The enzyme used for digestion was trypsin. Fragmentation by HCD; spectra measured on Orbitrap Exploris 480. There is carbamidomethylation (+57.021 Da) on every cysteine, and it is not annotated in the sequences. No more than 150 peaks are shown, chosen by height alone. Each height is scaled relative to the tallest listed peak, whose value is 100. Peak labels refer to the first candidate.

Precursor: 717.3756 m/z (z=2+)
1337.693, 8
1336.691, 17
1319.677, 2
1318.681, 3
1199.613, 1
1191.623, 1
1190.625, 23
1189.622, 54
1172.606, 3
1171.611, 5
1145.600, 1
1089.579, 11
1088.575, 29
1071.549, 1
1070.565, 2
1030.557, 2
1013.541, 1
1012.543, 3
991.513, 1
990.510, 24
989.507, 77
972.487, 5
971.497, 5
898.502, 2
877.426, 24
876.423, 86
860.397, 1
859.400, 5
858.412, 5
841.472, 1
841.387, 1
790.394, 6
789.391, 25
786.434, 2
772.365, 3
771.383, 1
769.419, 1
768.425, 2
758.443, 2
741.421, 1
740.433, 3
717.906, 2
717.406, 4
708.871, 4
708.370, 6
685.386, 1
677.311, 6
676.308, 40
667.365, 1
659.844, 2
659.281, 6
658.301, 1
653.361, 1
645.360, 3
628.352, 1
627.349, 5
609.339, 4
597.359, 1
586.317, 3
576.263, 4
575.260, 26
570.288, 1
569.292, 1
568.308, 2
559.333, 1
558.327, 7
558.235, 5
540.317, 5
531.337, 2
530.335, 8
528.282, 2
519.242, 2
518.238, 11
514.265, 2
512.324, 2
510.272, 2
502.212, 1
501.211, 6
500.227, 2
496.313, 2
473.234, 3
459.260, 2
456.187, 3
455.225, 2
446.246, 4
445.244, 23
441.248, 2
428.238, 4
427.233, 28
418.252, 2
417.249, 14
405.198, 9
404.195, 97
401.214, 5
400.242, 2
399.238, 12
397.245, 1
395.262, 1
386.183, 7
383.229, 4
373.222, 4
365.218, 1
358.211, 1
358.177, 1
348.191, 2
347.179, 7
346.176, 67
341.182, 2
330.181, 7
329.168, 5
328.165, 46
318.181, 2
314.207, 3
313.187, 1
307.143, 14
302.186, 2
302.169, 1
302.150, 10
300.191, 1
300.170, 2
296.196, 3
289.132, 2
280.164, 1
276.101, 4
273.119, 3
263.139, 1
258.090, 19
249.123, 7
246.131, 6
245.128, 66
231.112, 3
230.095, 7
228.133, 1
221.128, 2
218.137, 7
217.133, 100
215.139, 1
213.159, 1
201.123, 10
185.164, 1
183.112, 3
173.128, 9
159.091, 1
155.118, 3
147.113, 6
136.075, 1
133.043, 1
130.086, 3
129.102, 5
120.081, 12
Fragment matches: 147.113 (y(1)), 307.143 (y(2)), 404.195 (y(3)), 518.238 (y(4)), 575.260 (y(5)), 676.308 (y(6)), 789.391 (y(7)), 876.423 (y(8)), 989.507 (y(9)), 1088.575 (y(10)), 1189.622 (y(11)), 1336.691 (y(12)), 245.128 (b(2)), 346.176 (b(3)), 445.244 (b(4)), 558.327 (b(5)), 645.360 (b(6)), 758.443 (b(7)), 1030.557 (b(10)), 129.102 (y(1)-H2O), 130.086 (y(1)-NH3), 289.132 (y(2)-H2O), 386.183 (y(3)-H2O), 500.227 (y(4)-H2O), 501.211 (y(4)-NH3), 558.235 (y(5)-NH3), 658.301 (y(6)-H2O), 659.281 (y(6)-NH3), 771.383 (y(7)-H2O), 772.365 (y(7)-NH3), 858.412 (y(8)-H2O), 859.400 (y(8)-NH3), 971.497 (y(9)-H2O), 972.487 (y(9)-NH3), 1070.565 (y(10)-H2O), 1071.549 (y(10)-NH3), 1171.611 (y(11)-H2O), 1318.681 (y(12)-H2O), 659.844 (y(12)-H2O^2+), 328.165 (b(3)-H2O), 427.233 (b(4)-H2O), 540.317 (b(5)-H2O), 627.349 (b(6)-H2O), 740.433 (b(7)-H2O), 841.472 (b(8)-H2O), 898.502 (b(9)-H2O), 1012.543 (b(10)-H2O), 217.133 (a(2)), 318.181 (a(3)), 417.249 (a(4)), 530.335 (a(5)), 708.370 (parent-H2O^2+), 173.128 (int. TV-CO), 183.112 (int. TV-H2O), 185.164 (int. VL-CO), 201.123 (int. TV), 213.159 (int. VL), 215.139 (int. LT), 221.128 (int. FT-CO), 230.095 (int. PC-CO), 231.112 (int. FT-H2O), 249.123 (int. FT), 258.090 (int. PC), 273.119 (int. TGN), 296.196 (int. TVL-H2O), 300.191 (int. VLS), 302.169 (int. SLT), 314.207 (int. TVL), 330.181 (int. FTV-H2O), 348.191 (int. FTV), 120.081 (immonium F), 133.043 (immonium C(cam)), 218.137 (a(2) isotope), 246.131 (b(2) isotope), 329.168 (b(3)-H2O isotope), 347.179 (b(3) isotope), 405.198 (y(3) isotope), 418.252 (a(4) isotope), 428.238 (b(4)-H2O isotope), 446.246 (b(4) isotope), 502.212 (y(4)-NH3 isotope), 519.242 (y(4) isotope), 531.337 (a(5) isotope), 559.333 (b(5) isotope), 576.263 (y(5) isotope), 628.352 (b(6)-H2O isotope), 677.311 (y(6) isotope), 708.871 (parent-H2O^2+ isotope), 790.394 (y(7) isotope), 860.397 (y(8)-NH3 isotope), 877.426 (y(8) isotope), 990.510 (y(9) isotope), 991.513 (y(9) 2nd isotope), 1013.541 (b(10)-H2O isotope), 1089.579 (y(10) isotope), 1172.606 (y(11)-H2O isotope), 1190.625 (y(11) isotope), 1191.623 (y(11) 2nd isotope), 1319.677 (y(12)-H2O isotope), 1337.693 (y(12) isotope)
ID: PFTVLSLTGNPCK, high, 99%
Elemental formula: C64H104N16O19S | Theoretical neutral mass: 1432.7384 Da | Mass error: -1.2 ppm | Share of listed intensity explained: 91% | Backbone bonds with an ion: 12 of 12 | Residues whose order the peaks leave open: none